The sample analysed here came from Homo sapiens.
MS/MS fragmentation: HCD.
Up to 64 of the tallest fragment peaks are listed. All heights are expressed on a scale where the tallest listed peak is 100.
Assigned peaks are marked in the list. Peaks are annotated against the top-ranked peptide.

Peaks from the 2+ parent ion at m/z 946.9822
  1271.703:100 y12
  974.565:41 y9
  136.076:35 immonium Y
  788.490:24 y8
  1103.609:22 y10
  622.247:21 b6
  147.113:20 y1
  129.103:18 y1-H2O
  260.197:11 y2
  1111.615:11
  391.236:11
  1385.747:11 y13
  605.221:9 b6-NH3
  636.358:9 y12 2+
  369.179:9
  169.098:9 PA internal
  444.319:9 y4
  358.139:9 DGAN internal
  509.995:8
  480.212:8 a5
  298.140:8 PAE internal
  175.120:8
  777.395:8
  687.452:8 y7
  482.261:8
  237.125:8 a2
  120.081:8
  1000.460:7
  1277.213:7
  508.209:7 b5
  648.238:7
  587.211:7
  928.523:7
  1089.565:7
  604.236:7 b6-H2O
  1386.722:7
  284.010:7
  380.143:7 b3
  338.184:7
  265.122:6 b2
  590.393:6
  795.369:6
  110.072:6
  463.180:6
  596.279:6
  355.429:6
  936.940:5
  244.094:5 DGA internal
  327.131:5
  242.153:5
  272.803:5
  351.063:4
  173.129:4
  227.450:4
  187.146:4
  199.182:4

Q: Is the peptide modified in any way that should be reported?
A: No reportable modification.

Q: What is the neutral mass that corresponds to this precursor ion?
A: M = (m/z − 1.00728) × 2 = 1891.950 Da.

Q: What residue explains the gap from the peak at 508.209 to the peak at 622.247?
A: Delta = 114.038; match: asparagine (N) (residue mass 114.043).

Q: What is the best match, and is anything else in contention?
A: YTDGANPAEWTGSVAILK [confident, 99%]

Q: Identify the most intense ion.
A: The ion observed at m/z 1271.703 is y12. It represents the last 12 residues (PAEWTGSVAILK), charge 1+.

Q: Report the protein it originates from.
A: Protein-glutamine gamma-glutamyltransferase 5 (TGM5, O43548), residues 246 to 263.

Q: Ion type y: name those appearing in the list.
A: y1, y2, y4, y7, y8, y9, y10, y12 and y13.